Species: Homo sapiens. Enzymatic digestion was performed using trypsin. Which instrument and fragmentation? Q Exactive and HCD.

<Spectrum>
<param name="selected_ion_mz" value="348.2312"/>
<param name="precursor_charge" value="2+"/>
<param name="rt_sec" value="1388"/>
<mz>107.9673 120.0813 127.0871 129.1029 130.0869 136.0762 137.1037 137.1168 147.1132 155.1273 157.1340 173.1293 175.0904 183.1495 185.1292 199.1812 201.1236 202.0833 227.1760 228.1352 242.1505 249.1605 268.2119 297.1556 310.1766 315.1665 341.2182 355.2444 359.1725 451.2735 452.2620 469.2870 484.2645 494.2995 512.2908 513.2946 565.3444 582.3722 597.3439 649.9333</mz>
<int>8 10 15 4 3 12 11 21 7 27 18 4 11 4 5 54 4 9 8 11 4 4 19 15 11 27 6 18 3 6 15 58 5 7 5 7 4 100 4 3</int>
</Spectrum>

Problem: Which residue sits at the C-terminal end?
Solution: Lysine (K)

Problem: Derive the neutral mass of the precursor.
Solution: From (m/z − 1.00728) × 2 we get 694.448 Da.

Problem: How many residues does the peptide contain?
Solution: 7 amino acid residues.

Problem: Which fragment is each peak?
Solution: y1 +K(+8) 155.1273 | y3 +IS 355.2444 | y5 +GG 469.2870 | y6 +I 582.3722 | b2 +LI 227.1760 | b4 +GG 341.2182 | y1-H2O 137.1168 | y5-H2O 451.2735 | y5-NH3 452.2620 | y6-NH3 565.3444 | a2 199.1812 | internal IS-CO 173.1293 | internal IS 201.1236 | internal IGG 228.1352 | internal GGIS 315.1665

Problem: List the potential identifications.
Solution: LIGGISK(+8) (90%)

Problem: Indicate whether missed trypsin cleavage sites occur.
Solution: It has none.

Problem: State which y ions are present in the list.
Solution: y1, y3, y5 and y6.